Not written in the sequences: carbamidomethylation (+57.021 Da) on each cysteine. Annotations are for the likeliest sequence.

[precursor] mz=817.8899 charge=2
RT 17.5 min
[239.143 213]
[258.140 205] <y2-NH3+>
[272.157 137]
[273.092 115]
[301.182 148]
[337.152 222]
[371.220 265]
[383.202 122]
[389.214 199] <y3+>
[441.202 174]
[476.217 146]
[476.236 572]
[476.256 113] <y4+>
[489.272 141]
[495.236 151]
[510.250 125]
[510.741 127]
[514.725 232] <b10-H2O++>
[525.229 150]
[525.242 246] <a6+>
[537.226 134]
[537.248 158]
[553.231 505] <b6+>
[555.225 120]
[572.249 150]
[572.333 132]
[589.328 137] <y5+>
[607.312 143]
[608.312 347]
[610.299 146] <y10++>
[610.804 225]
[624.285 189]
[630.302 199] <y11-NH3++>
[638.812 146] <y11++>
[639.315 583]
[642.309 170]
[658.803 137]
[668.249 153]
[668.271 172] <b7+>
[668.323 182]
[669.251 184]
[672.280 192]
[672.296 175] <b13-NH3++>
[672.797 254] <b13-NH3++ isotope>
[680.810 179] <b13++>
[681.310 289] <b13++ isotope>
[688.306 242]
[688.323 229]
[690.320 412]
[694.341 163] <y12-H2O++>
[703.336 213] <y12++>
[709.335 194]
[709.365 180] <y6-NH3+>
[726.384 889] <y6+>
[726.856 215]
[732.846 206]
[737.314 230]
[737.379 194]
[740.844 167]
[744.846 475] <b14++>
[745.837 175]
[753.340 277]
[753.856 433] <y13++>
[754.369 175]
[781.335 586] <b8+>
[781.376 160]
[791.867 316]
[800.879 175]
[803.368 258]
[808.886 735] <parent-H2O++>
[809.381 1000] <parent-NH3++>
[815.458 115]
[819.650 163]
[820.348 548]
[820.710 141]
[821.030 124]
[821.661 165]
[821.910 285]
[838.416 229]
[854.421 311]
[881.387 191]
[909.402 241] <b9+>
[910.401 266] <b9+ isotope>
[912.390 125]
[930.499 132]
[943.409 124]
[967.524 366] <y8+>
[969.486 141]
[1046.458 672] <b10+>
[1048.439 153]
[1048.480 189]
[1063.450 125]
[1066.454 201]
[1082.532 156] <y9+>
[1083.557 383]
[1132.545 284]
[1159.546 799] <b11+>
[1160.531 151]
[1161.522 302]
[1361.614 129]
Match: GATEGHDLQHISNQK [very strong]
Error: -9.5 ppm
Peptide ends: one end was not made by the enzyme
Order not shown by the fragments: G1-A2

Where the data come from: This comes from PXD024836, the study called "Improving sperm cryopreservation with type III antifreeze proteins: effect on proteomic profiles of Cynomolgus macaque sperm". Recorded for this sample: organism: Macaca fascicularis; material: sperm. Proteins were subjected to digestion with trypsin. Run on timsTOF Pro.